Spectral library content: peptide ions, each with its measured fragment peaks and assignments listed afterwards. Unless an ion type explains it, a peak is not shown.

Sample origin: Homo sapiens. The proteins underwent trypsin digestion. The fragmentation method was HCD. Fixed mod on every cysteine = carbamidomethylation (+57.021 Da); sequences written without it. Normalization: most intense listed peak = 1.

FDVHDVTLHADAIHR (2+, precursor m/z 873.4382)
72.081 0.17 [imm. V]
86.097 0.12 [imm. L/I]
110.071 1.00 [imm. H]
120.080 0.07 [imm. F]
157.108 0.03 [y1-H2O]
175.118 0.69 [y1]
209.139 0.09 [int VH-CO]
235.107 0.05 [a2]
237.133 0.23 [int VH]
253.092 0.36 [int HD]
263.101 0.19 [b2]
295.150 0.05 [y2-NH3]
312.176 0.28 [y2]
352.159 0.34 [int DVH]
425.260 0.10 [y3]
451.228 0.07 [int VHDV]
467.183 0.04 [int DVHD]
471.232 0.28 [a4]
496.296 0.66 [y4]
499.227 0.33 [b4]
566.811 0.06 [y10++]
596.242 0.05 [b5-H2O]
611.323 0.19 [y5]
614.253 0.63 [b5]
624.326 0.13 [y11++]
682.359 0.36 [y6]
683.849 0.06 [y12-H2O++]
684.352 0.07 [y12-H2O++ M+1]
685.328 0.10 [a6]
692.854 0.61 [y12++]
713.321 0.31 [b6]
733.383 0.03 [y13-H2O++]
733.877 0.03 [y13-NH3++]
742.388 0.59 [y13++]
796.356 0.09 [b7-H2O]
799.904 0.05 [y14++]
814.369 0.09 [b7]
819.417 0.44 [y7]
864.432 0.08 [prec-H2O++]
909.442 0.04 [b8-H2O]
927.453 0.03 [b8]
932.501 0.12 [y8]
1033.549 0.13 [y9]
1132.618 0.04 [y10]
1247.632 0.03 [y11]
ID confidence: secure

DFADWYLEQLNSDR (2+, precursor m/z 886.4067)
120.083 0.68 [imm. F]
136.078 0.29 [imm. Y]
159.094 0.32 [imm. W]
175.122 0.40 [y1]
235.111 0.65 [a2]
263.106 0.54 [b2]
302.118 0.14 [int DW]
334.145 0.24 [b3]
373.156 0.09 [int ADW]
377.184 0.16 [y3]
449.173 0.36 [b4]
491.228 0.36 [y4]
604.315 0.29 [y5]
607.257 0.13 [a5]
635.256 0.19 [b5]
715.354 0.09 [y6-NH3]
732.374 0.35 [y6]
861.418 0.79 [y7]
974.504 1.00 [y8]
1137.569 0.99 [y9]
1323.651 0.32 [y10]
1438.674 0.22 [y11]
1509.709 0.09 [y12]
ID confidence: secure